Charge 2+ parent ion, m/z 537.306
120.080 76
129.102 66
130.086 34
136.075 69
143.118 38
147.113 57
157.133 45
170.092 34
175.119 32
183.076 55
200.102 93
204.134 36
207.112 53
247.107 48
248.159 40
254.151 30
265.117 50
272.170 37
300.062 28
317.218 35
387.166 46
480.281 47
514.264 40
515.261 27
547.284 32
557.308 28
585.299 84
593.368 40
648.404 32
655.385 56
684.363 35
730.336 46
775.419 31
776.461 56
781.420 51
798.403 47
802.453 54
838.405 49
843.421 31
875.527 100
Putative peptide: ASLFAQALPR 0.65; or something unlisted 0.35
Observed mass: 1072.597 Da
Identified fragments:
120.080 76 imm. F
129.102 66 none
130.086 34 none
136.075 69 none
143.118 38 none
147.113 57 none
157.133 45 none
170.092 34 none
175.119 32 y1
183.076 55 none
200.102 93 none
204.134 36 none
207.112 53 none
247.107 48 none
248.159 40 none
254.151 30 b3-H2O
265.117 50 none
272.170 37 y2
300.062 28 none
317.218 35 none
387.166 46 none
480.281 47 none
514.264 40 none
515.261 27 none
547.284 32 none
557.308 28 none
585.299 84 none
593.368 40 none
648.404 32 none
655.385 56 y6
684.363 35 none
730.336 46 none
775.419 31 none
776.461 56 none
781.420 51 none
798.403 47 none
802.453 54 b8
838.405 49 none
843.421 31 none
875.527 100 none

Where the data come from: Organism: Cricetulus griseus. Conditions of this sample: strain: CHO-K1 (monoclonal antibody producing); material: cells; medium: SFM-II; treatment: temperature shift to 31 °C. The proteins had been digested by trypsin. For these measurements the instrument was Orbitrap Eclipse and fragmentation was done by HCD.